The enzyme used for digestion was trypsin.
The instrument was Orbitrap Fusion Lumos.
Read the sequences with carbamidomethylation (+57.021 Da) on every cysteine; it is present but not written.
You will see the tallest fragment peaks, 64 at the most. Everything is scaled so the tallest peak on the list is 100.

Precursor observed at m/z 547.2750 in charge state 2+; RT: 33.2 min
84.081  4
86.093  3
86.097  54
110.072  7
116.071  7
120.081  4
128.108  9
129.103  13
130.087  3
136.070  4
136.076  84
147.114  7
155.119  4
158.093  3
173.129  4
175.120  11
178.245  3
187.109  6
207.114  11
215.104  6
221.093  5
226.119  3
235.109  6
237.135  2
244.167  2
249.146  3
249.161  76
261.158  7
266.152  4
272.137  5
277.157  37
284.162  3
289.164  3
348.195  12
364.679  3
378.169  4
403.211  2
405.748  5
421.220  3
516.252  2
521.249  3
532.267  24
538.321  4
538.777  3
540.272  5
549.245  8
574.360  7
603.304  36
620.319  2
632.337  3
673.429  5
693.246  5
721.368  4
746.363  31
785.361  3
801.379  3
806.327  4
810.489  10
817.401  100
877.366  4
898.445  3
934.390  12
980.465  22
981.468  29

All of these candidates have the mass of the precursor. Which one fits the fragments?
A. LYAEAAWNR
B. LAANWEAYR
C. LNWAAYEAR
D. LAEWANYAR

A fits best. The b and y ion matches total 7 for A, 2 for B, 2 for C and 2 for D.

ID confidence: very strong, 98%
Annotated peaks: y7 817.401 | immonium Y 136.076 | a2 249.161 | immonium L/I 86.097 | b2 277.157 | y6 746.363 | y8 980.465 | b3 348.195 | y1 175.120 | internal YA-CO 207.114 | internal YA 235.109 | y2-NH3 272.137 | y2 289.164 | y6-H2O²⁺ 364.679 | y1-NH3 158.093